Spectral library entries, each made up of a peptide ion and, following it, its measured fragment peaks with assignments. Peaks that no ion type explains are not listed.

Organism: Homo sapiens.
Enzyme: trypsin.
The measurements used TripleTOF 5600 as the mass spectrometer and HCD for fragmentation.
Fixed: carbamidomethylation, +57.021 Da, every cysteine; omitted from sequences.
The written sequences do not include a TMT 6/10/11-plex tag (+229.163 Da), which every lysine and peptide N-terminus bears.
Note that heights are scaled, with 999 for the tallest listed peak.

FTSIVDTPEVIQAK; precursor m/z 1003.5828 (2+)
120.081: 61 = imm(F)
189.087: 14 = internal TS
199.108: 58 = internal TP
201.123: 23 = internal SI
227.103: 174 = internal PE
230.170: 999 = tag ion
310.142: 22 = internal TPE-18
326.172: 140 = internal PEV
328.150: 29 = internal TPE
349.245: 137 = a1
376.277: 206 = y1
377.240: 227 = b1
439.255: 23 = internal PEVI
447.315: 166 = y2
450.293: 45 = a2
478.289: 208 = b2
537.326: 106 = a3
547.310: 104 = b3-18
558.349: 61 = y3-17
565.322: 401 = b3
575.375: 132 = y3
650.411: 166 = a4
660.398: 51 = b4-18
678.406: 189 = b4
688.463: 79 = y4
749.481: 17 = a5
777.473: 96 = b5
787.528: 40 = y5
874.487: 37 = b6-18
892.506: 297 = b6
975.530: 27 = b7-18
993.550: 83 = b7
1013.634: 70 = y7
1114.677: 26 = y8
1219.636: 51 = b9
1229.686: 21 = y9
Conf.: confident

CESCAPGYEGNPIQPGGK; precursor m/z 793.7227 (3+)
133.043: 47 = imm(C(cam))
136.076: 226 = imm(Y)
212.104: 47 = internal PGG
226.119: 80 = internal APG
230.171: 999 = tag ion
318.146: 102 = internal PGY
339.205: 71 = internal PIQ
362.208: 45 = a1
376.278: 196 = y1
390.203: 110 = b1
433.301: 137 = y2
490.322: 232 = y3
491.246: 44 = a2
519.247: 166 = b2
578.282: 37 = a3
587.376: 694 = y4
606.276: 133 = b3
618.257: 40 = internal PGYEGN
698.411: 203 = y5-17
715.436: 62 = y5
738.317: 270 = a4
766.312: 396 = b4
809.359: 214 = a5
837.350: 386 = b5
991.427: 127 = b7
1126.487: 71 = a8
1154.485: 52 = b8
1283.524: 43 = b9
Conf.: confident

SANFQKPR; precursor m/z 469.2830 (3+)
112.087: 49 = imm(R-17)
120.081: 245 = imm(F)
157.109: 27 = y1-18
158.092: 87 = y1-17
175.119: 198 = y1
230.170: 999 = tag ion
255.146: 142 = y2-17
272.172: 143 = y2
289.207: 37 = a1
317.204: 145 = b1
360.246: 56 = a2
388.241: 181 = b2
474.291: 73 = a3
502.285: 361 = b3
509.807: 22 = y6(2+)
545.330: 34 = y7(2+)
567.834: 24 = b6(2+)
612.405: 26 = y3-17
621.358: 78 = a4
649.356: 99 = b4
749.422: 25 = a5
757.491: 27 = y4
777.414: 74 = b5
Conf.: confident